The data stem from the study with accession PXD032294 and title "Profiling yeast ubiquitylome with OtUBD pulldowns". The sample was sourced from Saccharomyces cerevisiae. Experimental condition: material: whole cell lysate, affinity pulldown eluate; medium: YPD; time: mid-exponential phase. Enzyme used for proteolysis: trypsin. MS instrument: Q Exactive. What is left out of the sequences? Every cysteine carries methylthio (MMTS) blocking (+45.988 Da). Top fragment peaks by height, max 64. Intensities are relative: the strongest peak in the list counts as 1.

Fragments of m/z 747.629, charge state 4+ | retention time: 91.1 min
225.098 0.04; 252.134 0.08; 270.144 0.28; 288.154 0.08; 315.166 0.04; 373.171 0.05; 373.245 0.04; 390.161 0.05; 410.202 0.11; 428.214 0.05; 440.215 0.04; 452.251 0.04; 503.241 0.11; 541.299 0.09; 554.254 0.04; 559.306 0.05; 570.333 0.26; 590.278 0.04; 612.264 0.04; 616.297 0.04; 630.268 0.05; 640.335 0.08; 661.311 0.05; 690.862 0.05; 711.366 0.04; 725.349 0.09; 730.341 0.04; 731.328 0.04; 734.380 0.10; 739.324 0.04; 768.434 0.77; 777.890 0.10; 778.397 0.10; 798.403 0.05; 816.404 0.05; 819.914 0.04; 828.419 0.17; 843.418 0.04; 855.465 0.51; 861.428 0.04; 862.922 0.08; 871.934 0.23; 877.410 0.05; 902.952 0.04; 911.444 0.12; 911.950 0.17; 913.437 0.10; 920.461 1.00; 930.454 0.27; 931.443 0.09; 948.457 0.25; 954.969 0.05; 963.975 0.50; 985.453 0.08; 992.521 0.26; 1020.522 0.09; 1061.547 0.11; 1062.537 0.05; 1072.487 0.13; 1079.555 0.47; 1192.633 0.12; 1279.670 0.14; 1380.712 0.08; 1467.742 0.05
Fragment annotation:
- 225.098: SH internal
- 270.144: b3-H2O+
- 288.154: b3+
- 315.166: SNI internal
- 373.171: SPST internal
- 390.161: STSN internal
- 541.299: b6-H2O+
- 559.306: b6+
- 570.333: y5+
- 640.335: y12++
- 690.862: y13++
- 734.380: y14++
- 768.434: y7+
- 777.890: y15++
- 778.397: y15++ isotope
- 816.404: b9-H2O+
- 819.914: y16-NH3++
- 828.419: y16++
- 855.465: y8+
- 862.922: y17-H2O++
- 871.934: y17++
- 911.444: y18-H2O++
- 911.950: y18-NH3++
- 920.461: y18++
- 930.454: b10-H2O+
- 931.443: b10-NH3+
- 948.457: b10+
- 954.969: y19-H2O++
- 963.975: y19++
- 992.521: y9+
- 1020.522: y20++
- 1061.547: b11+
- 1062.537: y10-NH3+
- 1079.555: y10+
- 1192.633: y11+
- 1279.670: y12+
- 1380.712: y13+
- 1467.742: y14+
Peptide: LSSLSASTSNISPSTSSTSISHSPTPANLR
Reliability: very strong
Cleavages seen: 17 of 29 | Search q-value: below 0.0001 | Protein match: Protein LDB19 (LDB19, Q12502) | Position in protein: 102-131 | Taxon: Saccharomyces cerevisiae | Order not shown by the fragments: L1-S3, L4-A6, S7-N10, P24-T25, P26-R30